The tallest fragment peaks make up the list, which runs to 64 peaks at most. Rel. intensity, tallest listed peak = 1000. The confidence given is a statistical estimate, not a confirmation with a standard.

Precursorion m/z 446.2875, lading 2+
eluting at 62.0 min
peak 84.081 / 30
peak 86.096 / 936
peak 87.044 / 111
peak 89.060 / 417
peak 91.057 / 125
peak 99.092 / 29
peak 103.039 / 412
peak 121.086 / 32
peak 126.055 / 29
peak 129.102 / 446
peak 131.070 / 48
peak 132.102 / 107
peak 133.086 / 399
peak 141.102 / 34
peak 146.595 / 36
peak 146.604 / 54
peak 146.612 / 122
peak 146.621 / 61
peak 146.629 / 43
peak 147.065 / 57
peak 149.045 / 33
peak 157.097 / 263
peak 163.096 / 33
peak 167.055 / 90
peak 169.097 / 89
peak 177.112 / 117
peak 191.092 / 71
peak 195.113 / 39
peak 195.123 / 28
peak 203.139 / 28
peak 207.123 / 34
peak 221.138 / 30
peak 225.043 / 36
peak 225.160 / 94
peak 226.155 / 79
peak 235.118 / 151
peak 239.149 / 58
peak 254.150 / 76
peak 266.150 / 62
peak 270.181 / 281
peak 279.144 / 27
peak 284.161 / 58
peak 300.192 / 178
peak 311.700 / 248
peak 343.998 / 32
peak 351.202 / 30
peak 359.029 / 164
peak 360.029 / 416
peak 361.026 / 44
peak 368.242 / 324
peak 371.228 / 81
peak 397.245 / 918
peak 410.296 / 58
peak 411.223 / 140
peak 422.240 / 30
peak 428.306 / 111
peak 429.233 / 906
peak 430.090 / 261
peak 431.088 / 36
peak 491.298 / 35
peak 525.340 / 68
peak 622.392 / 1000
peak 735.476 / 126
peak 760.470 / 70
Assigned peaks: 132.102 (y1), 203.139 (y2), 300.192 (y3), 397.245 (y4), 525.340 (y5), 622.392 (y6), 311.700 (y6^2), 735.476 (y7), 368.242 (y7^2), 157.097 (b2), 270.181 (b3), 760.470 (b8), 129.102 (a2), 141.102 (internal PA-CO), 169.097 (internal PA), 195.113 (internal PP), 226.155 (internal PK), 266.150 (internal PPA), 491.298 (internal PKPPA), 84.081 (imm. K-NH3), 86.096 (imm. L/I)
Best candidate: GVLPKPPAI (0.99)
Mods: none
Theoretical neutral mass: 890.5589 Da
Matched intensity: 51%
Backbone bonds with an ion: 7 of 8
Source protein: Calpain-15 (CAPN15, O75808)
Location: 85-93
Order not fixed by the main ion series: G1-V2

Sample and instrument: Material from Homo sapiens was analysed. HLA-I complexes from SK-N-MC/HLA-A*02:01 cells were immunoprecipitated (bb7.2 then w6/32) and acid-eluted. Peptides were fractionated on monolithic C18 RP-HPLC into pools, then analysed label-free on an Orbitrap Fusion. The sample: run type: fraction series; strain: SK-N-MC expressing HLA-A*02:01; material: cells; health: Ewing sarcoma; treatment: interferon gamma; dose: 100 IU/mL; time: 24 h; extract: HLA class I peptides (bb7.2 immunoprecipitation); fraction: 10. Enzyme field: none; sample not digested. The fragmentation method was HCD, and the measurements were made on Orbitrap Fusion.